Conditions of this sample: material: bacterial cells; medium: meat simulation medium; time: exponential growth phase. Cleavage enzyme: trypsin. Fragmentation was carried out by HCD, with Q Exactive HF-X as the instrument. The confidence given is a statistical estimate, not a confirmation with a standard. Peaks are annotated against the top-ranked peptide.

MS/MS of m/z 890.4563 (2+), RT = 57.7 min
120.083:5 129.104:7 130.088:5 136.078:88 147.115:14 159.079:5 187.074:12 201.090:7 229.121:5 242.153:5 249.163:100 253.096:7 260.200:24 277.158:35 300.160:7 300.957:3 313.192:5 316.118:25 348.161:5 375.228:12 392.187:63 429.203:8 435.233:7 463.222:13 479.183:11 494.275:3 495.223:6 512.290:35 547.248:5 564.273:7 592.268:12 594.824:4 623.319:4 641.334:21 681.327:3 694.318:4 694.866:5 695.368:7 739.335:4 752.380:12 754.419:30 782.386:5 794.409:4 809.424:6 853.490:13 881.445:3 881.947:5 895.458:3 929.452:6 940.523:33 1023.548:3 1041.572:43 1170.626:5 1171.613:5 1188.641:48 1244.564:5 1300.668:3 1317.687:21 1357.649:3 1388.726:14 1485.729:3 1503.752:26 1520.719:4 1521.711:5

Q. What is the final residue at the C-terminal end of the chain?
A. Lysine, symbol K.

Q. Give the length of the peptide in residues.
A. It has 15 residues.

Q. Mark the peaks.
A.
- imm F, 120.08
- y1-H2O, 129.10
- y1-NH3, 130.09
- imm Y, 136.08
- y1, 147.12
- internal-DA-CO, 159.08
- internal-DA, 187.07
- internal-AE, 201.09
- internal-LD, 229.12
- a2, 249.16
- internal-HD, 253.10
- y2, 260.20
- b2, 277.16
- internal-LDA, 300.16
- internal-DAE, 316.12
- internal-AEF, 348.16
- y3, 375.23
- b3, 392.19
- internal-LDAE, 429.20
- a4, 435.23
- b4, 463.22
- y4-H2O, 494.28
- internal-LEHD, 495.22
- y4, 512.29
- a5, 564.27
- b5, 592.27
- y10(2+), 594.82
- y5-H2O, 623.32
- y5, 641.33
- y12(2+), 694.87
- y12(2+) isotope, 695.37
- b6, 739.34
- y13(2+), 752.38
- y6, 754.42
- y7, 853.49
- precursor-H2O(2+), 881.45
- precursor-NH3(2+), 881.95
- y8, 940.52
- y9, 1041.57
- y10-H2O, 1170.63
- y10-NH3, 1171.61
- y10, 1188.64
- y11-NH3, 1300.67
- y11, 1317.69
- y12, 1388.73
- y13-H2O, 1485.73
- y13, 1503.75
- b13, 1520.72
- b13 isotope, 1521.71

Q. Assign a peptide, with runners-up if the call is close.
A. YLDAEFTSVLEHDLK, 99%

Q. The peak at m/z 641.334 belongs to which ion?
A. m/z 641.334 is y5: the last 5 residues (EHDLK), charge 1+.

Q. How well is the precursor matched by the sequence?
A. Theoretical m/z = 890.4436, thus error = +14.2 ppm.

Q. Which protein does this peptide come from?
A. NADH oxidase (CKN69_08080, A0A7Z8G4T1, Carnobacterium divergens), residues 186 to 200.